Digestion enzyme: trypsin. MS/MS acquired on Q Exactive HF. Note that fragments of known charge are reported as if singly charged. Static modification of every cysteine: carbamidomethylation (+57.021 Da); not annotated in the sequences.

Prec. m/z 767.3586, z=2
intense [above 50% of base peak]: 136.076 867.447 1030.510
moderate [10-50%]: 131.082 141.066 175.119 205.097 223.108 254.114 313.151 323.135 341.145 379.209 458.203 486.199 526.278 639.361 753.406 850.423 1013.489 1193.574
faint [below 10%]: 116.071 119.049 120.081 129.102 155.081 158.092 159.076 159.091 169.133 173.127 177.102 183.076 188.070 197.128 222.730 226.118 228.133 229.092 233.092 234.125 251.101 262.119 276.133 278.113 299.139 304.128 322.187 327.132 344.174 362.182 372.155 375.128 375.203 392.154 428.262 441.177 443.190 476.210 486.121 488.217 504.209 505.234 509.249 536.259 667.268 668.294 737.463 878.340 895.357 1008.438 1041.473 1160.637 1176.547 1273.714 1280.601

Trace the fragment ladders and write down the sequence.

The precursor m/z of 767.3586 at charge 2+ translates to a neutral mass of 1532.703 Da.

Take water plus a proton (19.018) as the start and read the y series from the C-terminus:
y1 175.119: +156.101 = R
y2 322.187: +147.068 = F
y3 379.209: +57.022 = G
y4 526.278: +147.069 = F
y5 639.361: +113.083 = L/I
y6 753.406: +114.045 = N
y7 867.447: +114.041 = N
y8 1030.510: +163.063 = Y
y9 1193.574: +163.064 = Y
y10 1280.601: +87.027 = S
From the last y ion to the whole peptide (MH+): 253.11 = an unassigned stretch

b ladder, read from the N-terminal end, beginning with a proton (1.007):
b(n) 183.076: +182.069 = an unassigned stretch
b(n) 254.114: +71.038 = A
b(n) 341.145: +87.031 = S
b(n) 504.209: +163.064 = Y
b(n) 667.268: +163.059 = Y
b(n) 895.357: +228.089 = tentatively M + P, or N + N, order unknown
b(n) 1008.438: +113.081 = L/I

Sequence with mass gaps: (182.069 Da)ASYYNNLFGFR. L is written for L/I.

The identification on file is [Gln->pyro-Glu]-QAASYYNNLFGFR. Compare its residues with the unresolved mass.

[Gln->pyro-Glu]-QA accounts for the 182.069 gap (calc. 182.069).
Whole peptide: calculated 1532.705 Da, measured 1532.703.

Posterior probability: 0.99
Fragment annotation:
mz,ion
120.081,imm(F)
131.082,int AS-CO
136.076,imm(Y)
141.066,int AS-H2O
155.081,a(2)+
158.092,y(1)-NH3+
159.076,int AS
175.119,y(1)+
177.102,int FG-CO
183.076,b(2)+
205.097,int FG
223.108,int SY-CO
226.118,a(3)+
228.133,int NL
229.092,int NN
233.092,int SY-H2O
251.101,int SY
254.114,b(3)+
278.113,int YN
299.139,int YY-CO
313.151,a(4)+
322.187,y(2)+
323.135,b(4)-H2O+
327.132,int YY
341.145,b(4)+
362.182,y(3)-NH3+
375.203,int NLF
379.209,y(3)+
392.154,int YNN
441.177,int YYN
476.210,a(5)+
486.199,b(5)-H2O+
504.209,b(5)+
509.249,y(4)-NH3+
526.278,y(4)+
639.361,y(5)+
667.268,b(6)+
753.406,y(6)+
850.423,y(7)-NH3+
867.447,y(7)+
895.357,b(8)+
1008.438,b(9)+
1013.489,y(8)-NH3+
1030.510,y(8)+
1176.547,y(9)-NH3+
1193.574,y(9)+
1280.601,y(10)+